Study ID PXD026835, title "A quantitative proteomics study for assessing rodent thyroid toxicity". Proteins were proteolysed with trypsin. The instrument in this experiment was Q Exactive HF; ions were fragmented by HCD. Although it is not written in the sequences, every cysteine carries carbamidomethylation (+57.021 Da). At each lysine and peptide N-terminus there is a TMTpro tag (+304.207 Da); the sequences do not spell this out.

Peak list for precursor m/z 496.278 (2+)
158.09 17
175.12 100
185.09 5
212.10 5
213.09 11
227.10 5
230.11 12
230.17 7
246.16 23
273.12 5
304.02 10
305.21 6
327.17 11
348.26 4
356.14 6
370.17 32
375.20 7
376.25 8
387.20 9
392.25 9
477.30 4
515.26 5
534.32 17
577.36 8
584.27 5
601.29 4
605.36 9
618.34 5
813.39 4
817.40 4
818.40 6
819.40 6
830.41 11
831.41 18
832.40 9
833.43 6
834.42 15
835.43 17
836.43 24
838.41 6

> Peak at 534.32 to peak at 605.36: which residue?
Gap 71.04: alanine (A), residue mass 71.04.

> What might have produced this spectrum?
ATGAPDR
Reliability: firm, 99%
Close rivals: none

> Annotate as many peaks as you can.
175.12 [y1+]; 387.20 [y3+]; 515.26 [y5+]; 376.25 [b1+]; 477.30 [b2+]; 534.32 [b3+]; 605.36 [b4+]; 158.09 [y1-NH3+]; 273.12 [y2-NH3+]; 370.17 [y3-NH3+]; 348.26 [a1+]; 577.36 [a4+]; 185.09 [int PD-CO]; 212.10 [int TGA-H2O]; 213.09 [int PD]; 230.11 [int TGA]; 327.17 [int TGAP]; 305.21 [whole tag]